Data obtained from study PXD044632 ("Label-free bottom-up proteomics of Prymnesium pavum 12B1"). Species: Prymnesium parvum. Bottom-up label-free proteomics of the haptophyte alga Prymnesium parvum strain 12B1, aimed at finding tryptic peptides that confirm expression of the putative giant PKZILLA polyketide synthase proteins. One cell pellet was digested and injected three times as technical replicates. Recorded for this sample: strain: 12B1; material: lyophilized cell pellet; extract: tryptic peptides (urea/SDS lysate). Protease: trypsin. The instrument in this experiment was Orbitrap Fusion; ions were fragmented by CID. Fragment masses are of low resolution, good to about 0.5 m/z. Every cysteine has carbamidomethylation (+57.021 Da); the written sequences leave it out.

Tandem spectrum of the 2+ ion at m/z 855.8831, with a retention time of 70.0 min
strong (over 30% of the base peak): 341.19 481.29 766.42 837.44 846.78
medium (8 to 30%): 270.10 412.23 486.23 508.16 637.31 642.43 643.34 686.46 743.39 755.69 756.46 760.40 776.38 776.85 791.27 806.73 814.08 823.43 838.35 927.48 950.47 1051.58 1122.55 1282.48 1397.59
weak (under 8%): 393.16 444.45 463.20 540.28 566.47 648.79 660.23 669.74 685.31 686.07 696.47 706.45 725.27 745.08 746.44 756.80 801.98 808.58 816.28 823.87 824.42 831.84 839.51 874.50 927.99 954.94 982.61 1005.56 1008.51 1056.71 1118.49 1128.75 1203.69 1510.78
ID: TVIDCATLAEEDM[Oxidation]AR - high
Molecular formula: C68H115N19O28S2
Calculated monoisotopic mass: 1709.7600 Da
Share of listed intensity explained: 51%
Cleavages seen: 11 of 14
Source protein: 3-hydroxyisobutyrate dehydrogenase (AB1Y20_001910, A0AB34J7C1)
Neutral mass: 1709.752 Da
Order not fixed by the main ion series: T1-V2, M13-R15
Identified fragments:
| m/z | ion |
|---|---|
| 393.16 | y3 |
| 412.23 | b4-NH3 |
| 508.16 | y4 |
| 637.31 | y5 |
| 643.34 | b6-NH3 |
| 660.23 | b6 |
| 743.39 | b7-H2O |
| 766.42 | y6 |
| 837.44 | y7 |
| 838.35 | y7 13C |
| 846.78 | precursor-H2O++ |
| 874.50 | b8 |
| 927.48 | b9-H2O |
| 950.47 | y8 |
| 1051.58 | y9 |
| 1056.71 | b10-H2O |
| 1122.55 | y10 |
| 1203.69 | b11 |
| 1282.48 | y11 |
| 1397.59 | y12 |
| 1510.78 | y13 |